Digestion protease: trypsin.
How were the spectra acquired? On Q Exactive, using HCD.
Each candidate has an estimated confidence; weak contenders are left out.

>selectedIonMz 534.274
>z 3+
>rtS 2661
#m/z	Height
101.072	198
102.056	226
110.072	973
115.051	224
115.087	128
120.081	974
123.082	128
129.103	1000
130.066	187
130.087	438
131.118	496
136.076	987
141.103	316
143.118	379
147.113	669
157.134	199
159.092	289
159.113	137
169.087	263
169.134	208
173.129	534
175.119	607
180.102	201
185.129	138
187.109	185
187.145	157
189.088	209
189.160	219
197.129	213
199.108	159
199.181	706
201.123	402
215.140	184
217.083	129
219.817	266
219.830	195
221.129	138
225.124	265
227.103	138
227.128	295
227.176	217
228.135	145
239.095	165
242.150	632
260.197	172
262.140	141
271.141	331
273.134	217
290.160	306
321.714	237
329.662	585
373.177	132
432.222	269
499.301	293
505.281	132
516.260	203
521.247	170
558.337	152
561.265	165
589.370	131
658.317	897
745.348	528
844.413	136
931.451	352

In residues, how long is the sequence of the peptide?
12 residues in total.

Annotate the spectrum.
| m/z | ion |
|---|---|
| 101.072 | Imm-Q |
| 102.056 | Imm-E |
| 159.092 | Imm-W |
| 175.119 | y(1) |
| 225.124 | b(2)-NH3 |
| 242.150 | b(2) |
| 329.662 | y(5)(2+) |
| 373.177 | y(6)(2+) |
| 432.222 | y(3) |
| 516.260 | int(WK[GG]S) |
| 561.265 | y(4) |
| 658.317 | y(5) |
| 745.348 | y(6) |
| 844.413 | y(7) |
| 931.451 | y(8) |

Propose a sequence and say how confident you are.
LQWK[GG]SVSPEQER
Certainty: very high

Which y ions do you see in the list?
y1, y3, y4, y5, y6, y7 and y8.

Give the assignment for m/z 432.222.
You are looking at y(3) at m/z 432.222, which corresponds to the last 3 residues (QER), charge 1+.

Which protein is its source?
TBC1 domain family member 17 (TBC1D17, Q9HA65), residues 352 to 363.

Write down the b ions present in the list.
b2.